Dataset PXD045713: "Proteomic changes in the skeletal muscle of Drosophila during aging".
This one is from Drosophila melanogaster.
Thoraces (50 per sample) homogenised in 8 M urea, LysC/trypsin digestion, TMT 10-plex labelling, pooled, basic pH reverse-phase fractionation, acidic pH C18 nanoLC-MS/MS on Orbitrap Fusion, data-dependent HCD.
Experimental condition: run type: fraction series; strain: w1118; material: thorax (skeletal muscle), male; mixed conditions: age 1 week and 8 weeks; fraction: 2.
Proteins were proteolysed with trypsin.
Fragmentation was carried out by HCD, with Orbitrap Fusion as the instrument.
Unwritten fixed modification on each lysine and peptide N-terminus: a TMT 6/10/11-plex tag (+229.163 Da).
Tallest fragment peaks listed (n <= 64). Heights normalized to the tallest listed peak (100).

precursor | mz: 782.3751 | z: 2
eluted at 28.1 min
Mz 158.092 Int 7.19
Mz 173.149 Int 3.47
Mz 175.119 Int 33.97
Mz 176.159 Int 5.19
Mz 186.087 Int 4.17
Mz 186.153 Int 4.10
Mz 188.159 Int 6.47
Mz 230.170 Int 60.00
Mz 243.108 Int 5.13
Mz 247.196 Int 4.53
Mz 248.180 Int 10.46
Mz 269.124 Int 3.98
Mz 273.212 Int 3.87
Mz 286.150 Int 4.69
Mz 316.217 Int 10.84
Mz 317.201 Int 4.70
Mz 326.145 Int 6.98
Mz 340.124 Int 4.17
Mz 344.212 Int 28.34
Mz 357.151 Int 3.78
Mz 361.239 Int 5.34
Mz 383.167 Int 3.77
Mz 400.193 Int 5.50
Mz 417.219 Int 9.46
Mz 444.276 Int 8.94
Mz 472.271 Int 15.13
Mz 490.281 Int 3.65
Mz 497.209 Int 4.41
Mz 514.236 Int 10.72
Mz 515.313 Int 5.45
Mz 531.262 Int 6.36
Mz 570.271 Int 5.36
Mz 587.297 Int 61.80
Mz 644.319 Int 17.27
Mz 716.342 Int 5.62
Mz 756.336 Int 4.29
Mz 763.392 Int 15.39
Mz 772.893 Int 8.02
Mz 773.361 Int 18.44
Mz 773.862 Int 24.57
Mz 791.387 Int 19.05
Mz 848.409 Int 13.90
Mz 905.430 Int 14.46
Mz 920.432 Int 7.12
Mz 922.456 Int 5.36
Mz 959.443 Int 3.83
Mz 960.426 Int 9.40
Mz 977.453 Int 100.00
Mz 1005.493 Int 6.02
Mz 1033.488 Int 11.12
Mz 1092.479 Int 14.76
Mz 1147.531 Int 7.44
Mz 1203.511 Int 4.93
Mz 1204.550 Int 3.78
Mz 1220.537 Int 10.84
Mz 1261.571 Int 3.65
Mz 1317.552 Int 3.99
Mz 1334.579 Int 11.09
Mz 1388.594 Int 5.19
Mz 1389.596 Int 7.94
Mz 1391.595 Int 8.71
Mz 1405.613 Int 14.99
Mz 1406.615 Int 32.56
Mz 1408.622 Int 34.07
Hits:
1. NQDGFGGQNGGQR | confident, 99%
PTMs: only the fixed ones
Monoisotopic mass: 1562.7389 Da
Protein: RNA helicase (DmRH5, Q8MZI3)
Protein positions: 84-96
Taxon: Drosophila melanogaster
Neutral mass: 1562.736 Da
Peak identities:
Mz 158.092 Int 7.19 y1-NH3
Mz 173.149 Int 3.47 ?
Mz 175.119 Int 33.97 y1
Mz 176.159 Int 5.19 ?
Mz 186.087 Int 4.17 internal GQ
Mz 186.153 Int 4.10 ?
Mz 188.159 Int 6.47 ?
Mz 230.170 Int 60.00 cleaved tag
Mz 243.108 Int 5.13 internal QN
Mz 247.196 Int 4.53 ?
Mz 248.180 Int 10.46 ?
Mz 269.124 Int 3.98 ?
Mz 273.212 Int 3.87 ?
Mz 286.150 Int 4.69 y2-NH3
Mz 316.217 Int 10.84 a1
Mz 317.201 Int 4.70 ?
Mz 326.145 Int 6.98 ?
Mz 340.124 Int 4.17 ?
Mz 344.212 Int 28.34 b1
Mz 357.151 Int 3.78 internal GGQN
Mz 361.239 Int 5.34 ?
Mz 383.167 Int 3.77 ?
Mz 400.193 Int 5.50 y4-NH3
Mz 417.219 Int 9.46 y4
Mz 444.276 Int 8.94 a2
Mz 472.271 Int 15.13 b2
Mz 490.281 Int 3.65 ?
Mz 497.209 Int 4.41 ?
Mz 514.236 Int 10.72 y5-NH3
Mz 515.313 Int 5.45 ?
Mz 531.262 Int 6.36 y5
Mz 570.271 Int 5.36 b3-NH3
Mz 587.297 Int 61.80 b3
Mz 644.319 Int 17.27 b4
Mz 716.342 Int 5.62 y7
Mz 756.336 Int 4.29 y8-NH3
Mz 763.392 Int 15.39 a5
Mz 772.893 Int 8.02 ?
Mz 773.361 Int 18.44 y8
Mz 773.862 Int 24.57 precursor-NH3++
Mz 791.387 Int 19.05 b5
Mz 848.409 Int 13.90 b6
Mz 905.430 Int 14.46 b7
Mz 920.432 Int 7.12 y9
Mz 922.456 Int 5.36 ?
Mz 959.443 Int 3.83 ?
Mz 960.426 Int 9.40 y10-NH3
Mz 977.453 Int 100.00 y10
Mz 1005.493 Int 6.02 a8
Mz 1033.488 Int 11.12 b8
Mz 1092.479 Int 14.76 y11
Mz 1147.531 Int 7.44 b9
Mz 1203.511 Int 4.93 y12-NH3
Mz 1204.550 Int 3.78 b10
Mz 1220.537 Int 10.84 y12
Mz 1261.571 Int 3.65 b11
Mz 1317.552 Int 3.99 ?
Mz 1334.579 Int 11.09 ?
Mz 1388.594 Int 5.19 ?
Mz 1389.596 Int 7.94 ?
Mz 1391.595 Int 8.71 ?
Mz 1405.613 Int 14.99 ?
Mz 1406.615 Int 32.56 ?
Mz 1408.622 Int 34.07 ?